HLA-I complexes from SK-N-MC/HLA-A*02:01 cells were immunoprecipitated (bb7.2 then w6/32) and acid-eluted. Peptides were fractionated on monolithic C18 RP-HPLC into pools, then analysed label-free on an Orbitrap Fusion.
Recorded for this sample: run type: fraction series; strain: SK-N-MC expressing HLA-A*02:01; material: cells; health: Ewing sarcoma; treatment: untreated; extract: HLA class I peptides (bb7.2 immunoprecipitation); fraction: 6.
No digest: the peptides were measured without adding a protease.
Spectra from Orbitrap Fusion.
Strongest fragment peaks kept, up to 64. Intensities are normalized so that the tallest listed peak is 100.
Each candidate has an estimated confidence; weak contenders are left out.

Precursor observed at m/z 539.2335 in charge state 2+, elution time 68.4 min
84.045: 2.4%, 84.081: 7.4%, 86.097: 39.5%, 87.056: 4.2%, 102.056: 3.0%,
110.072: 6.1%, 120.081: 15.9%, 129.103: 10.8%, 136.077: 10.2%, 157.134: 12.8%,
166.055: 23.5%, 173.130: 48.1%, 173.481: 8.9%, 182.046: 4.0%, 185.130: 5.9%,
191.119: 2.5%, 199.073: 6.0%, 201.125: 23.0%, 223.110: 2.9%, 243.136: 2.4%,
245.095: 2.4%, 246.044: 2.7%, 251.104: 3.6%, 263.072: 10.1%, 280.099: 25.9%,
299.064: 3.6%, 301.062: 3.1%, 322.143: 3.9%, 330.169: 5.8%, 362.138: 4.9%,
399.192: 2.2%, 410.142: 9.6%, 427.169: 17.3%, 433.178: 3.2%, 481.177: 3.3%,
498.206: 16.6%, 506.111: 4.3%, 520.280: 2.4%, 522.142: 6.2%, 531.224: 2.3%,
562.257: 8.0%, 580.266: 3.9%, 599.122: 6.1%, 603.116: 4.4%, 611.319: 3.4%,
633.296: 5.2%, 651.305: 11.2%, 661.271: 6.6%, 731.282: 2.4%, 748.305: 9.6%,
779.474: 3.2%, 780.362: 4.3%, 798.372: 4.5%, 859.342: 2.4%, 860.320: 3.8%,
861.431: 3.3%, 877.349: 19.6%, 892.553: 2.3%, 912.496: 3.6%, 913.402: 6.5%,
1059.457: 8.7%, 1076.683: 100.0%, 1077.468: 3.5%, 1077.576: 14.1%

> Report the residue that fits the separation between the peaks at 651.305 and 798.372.
Observed difference: 147.067. Matching residue: phenylalanine (F). Residue mass: 147.068.

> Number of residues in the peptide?
9 residues long.

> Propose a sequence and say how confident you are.
SLESYAFNM[+15.9949], probability 99%

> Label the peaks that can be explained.
166.055 is y1, 280.099 is y2, 427.169 is y3, 498.206 is y4, 661.271 is y5, 748.305 is y6, 877.349 is y7, 201.125 is b2, 330.169 is b3, 580.266 is b5, 651.305 is b6, 798.372 is b7, 263.072 is y2-NH3, 410.142 is y3-NH3, 481.177 is y4-NH3, 731.282 is y6-NH3, 859.342 is y7-H2O, 860.320 is y7-NH3, 399.192 is b4-H2O, 562.257 is b5-H2O, 633.296 is b6-H2O, 780.362 is b7-H2O, 173.130 is a2, 1077.468 is precursor, 223.110 is internal SY-CO, 243.136 is internal LE, 251.104 is internal SY, 322.143 is internal SYA, 84.045 is E-H2O immonium, 86.097 is L/I immonium, 87.056 is N immonium, 102.056 is E immonium, 120.081 is F immonium, 136.077 is Y immonium

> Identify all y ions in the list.
y1, y2, y3, y4, y5, y6 and y7.

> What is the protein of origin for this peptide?
Heat shock cognate 71 kDa protein (HSPA8, P11142), residues 541 to 549.

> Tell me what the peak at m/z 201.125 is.
m/z 201.125 is assigned as b2, that is, the first 2 residues (SL), charge 1+.

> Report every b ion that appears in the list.
b2, b3, b5, b6 and b7.